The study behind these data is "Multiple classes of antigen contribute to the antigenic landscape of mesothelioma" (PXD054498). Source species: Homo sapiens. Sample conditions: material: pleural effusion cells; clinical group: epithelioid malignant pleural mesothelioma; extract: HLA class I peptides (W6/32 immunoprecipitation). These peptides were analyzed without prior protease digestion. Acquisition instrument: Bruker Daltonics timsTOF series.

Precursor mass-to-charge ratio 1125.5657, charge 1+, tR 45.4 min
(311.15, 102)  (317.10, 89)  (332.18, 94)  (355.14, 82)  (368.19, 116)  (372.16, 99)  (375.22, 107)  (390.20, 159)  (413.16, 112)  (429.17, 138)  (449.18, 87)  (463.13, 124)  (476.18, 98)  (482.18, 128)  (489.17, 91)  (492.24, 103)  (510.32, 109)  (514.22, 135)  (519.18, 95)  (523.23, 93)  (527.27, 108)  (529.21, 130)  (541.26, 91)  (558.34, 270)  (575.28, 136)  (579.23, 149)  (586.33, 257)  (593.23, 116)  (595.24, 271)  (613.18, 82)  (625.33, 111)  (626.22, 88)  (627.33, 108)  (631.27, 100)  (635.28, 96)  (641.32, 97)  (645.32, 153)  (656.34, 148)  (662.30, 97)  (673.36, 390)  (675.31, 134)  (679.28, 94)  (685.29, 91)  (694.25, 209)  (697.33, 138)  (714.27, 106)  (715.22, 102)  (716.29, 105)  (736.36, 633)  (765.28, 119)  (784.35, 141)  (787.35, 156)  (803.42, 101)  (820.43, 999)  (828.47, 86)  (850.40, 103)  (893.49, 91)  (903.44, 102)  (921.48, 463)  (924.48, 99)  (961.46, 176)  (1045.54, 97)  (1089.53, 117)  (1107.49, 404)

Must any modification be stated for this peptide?
Nope.

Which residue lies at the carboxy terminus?
Tryptophan (W)

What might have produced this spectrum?
KFNPVSFTW
Confidence: 99%

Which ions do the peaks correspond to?
  558.34 a5
  586.33 b5
  656.34 b6-NH3
  673.36 b6
  736.36 y6
  820.43 b7
  850.40 y7
  893.49 a8
  921.48 b8